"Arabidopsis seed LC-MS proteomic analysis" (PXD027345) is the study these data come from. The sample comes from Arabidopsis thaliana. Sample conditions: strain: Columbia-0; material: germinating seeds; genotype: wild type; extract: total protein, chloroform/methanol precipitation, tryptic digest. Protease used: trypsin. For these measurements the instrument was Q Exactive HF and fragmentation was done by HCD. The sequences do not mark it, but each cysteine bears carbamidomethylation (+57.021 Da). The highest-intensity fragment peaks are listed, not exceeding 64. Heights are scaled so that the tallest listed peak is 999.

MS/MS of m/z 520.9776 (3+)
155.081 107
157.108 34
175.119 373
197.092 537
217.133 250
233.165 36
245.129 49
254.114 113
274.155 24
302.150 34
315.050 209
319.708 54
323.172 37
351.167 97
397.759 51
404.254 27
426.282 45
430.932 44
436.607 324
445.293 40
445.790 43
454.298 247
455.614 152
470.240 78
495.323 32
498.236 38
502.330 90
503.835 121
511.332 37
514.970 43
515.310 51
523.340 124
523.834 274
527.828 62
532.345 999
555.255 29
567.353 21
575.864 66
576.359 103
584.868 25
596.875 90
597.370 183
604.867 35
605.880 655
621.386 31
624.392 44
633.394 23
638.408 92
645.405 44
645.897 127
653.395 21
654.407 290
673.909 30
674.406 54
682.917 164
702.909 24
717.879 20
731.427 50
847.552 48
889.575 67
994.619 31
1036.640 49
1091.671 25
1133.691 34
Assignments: 175.119 is y1, 638.408 is y5, 319.708 is y5²⁺, 397.759 is y6²⁺, 454.298 is y7²⁺, 503.835 is y8²⁺, 532.345 is y9²⁺, 605.880 is y10²⁺, 654.407 is y11²⁺, 436.607 is y11³⁺, 682.917 is y12²⁺, 455.614 is y12³⁺, 731.427 is y13²⁺, 197.092 is b2, 254.114 is b3, 351.167 is b4, 498.236 is b5, 555.255 is b6, 157.108 is y1-H2O, 621.386 is y5-NH3, 445.790 is y7-NH3²⁺, 495.323 is y8-NH3²⁺, 523.834 is y9-NH3²⁺, 597.370 is y10-NH3²⁺, 645.897 is y11-NH3²⁺, 674.406 is y12-NH3²⁺, 323.172 is a4, 470.240 is a5, 514.970 is prec-H2O³⁺, 155.081 is GP internal, 217.133 is PF-CO internal, 245.129 is PF internal, 302.150 is GPF internal, 426.282 is GVIR internal, 515.310 is prec-H2O³⁺ M+1
ID: VN(-17.03)GPFGVIRPPLRR (confidence 0.75)
Observed mass: 1559.911 Da